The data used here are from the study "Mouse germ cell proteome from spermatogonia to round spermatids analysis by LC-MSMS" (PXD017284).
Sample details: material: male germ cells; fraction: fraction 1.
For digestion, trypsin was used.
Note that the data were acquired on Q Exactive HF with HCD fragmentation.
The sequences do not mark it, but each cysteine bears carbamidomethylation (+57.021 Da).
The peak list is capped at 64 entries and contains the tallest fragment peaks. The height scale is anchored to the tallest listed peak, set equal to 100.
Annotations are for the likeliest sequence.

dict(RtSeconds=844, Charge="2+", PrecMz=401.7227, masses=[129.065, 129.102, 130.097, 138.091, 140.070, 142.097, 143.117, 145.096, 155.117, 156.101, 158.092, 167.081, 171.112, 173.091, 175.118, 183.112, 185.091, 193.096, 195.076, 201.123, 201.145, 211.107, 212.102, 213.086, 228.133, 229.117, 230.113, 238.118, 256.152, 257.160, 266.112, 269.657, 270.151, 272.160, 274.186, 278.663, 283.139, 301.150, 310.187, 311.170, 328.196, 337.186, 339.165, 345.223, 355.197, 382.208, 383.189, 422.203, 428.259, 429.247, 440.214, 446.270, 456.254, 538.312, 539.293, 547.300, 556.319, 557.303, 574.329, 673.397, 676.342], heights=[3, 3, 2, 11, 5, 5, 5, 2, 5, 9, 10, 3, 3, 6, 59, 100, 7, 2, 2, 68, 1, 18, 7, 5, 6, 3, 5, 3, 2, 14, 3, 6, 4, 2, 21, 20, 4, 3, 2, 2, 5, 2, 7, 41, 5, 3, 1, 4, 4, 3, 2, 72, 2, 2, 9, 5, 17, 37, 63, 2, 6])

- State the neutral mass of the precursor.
  Neutral mass = 2 × (m/z − 1.00728) = 801.431 Da.

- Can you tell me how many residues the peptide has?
  7 amino acid residues.

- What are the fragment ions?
  y1 +R: 175.118
y2 +V: 274.186
y3 +A: 345.223
y4 +T: 446.270
y5 +Q: 574.329
y6 +V: 673.397
b2 +EV: 229.117
y1-NH3: 158.092
y2-NH3: 257.160
y3-NH3: 328.196
y4-H2O: 428.259
y4-NH3: 429.247
y5-H2O: 556.319
y5-NH3: 557.303
y5-H2O^2+: 278.663
b2-H2O: 211.107
b3-H2O: 339.165
b4-H2O: 440.214
a2: 201.123
internal AV-CO: 143.117
internal TA-CO: 145.096
internal AV: 171.112
internal TA: 173.091
internal QT-H2O: 212.102
internal VQ: 228.133
internal QT: 230.113
internal TAV: 272.160
internal QTA-H2O: 283.139
internal QTA: 301.150

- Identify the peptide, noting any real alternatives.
  1) EVQTAVR 99%

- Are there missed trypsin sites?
  Missed sites: 0.

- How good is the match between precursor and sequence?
  Compared with the calculated m/z (401.7245), the error amounts to -4.5 ppm.

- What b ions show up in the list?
  b2.

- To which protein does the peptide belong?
  H2B.U histone 2 (H2bu2, Q9D2U9), residues 94 to 100 (other genes whose proteins hold it: 1).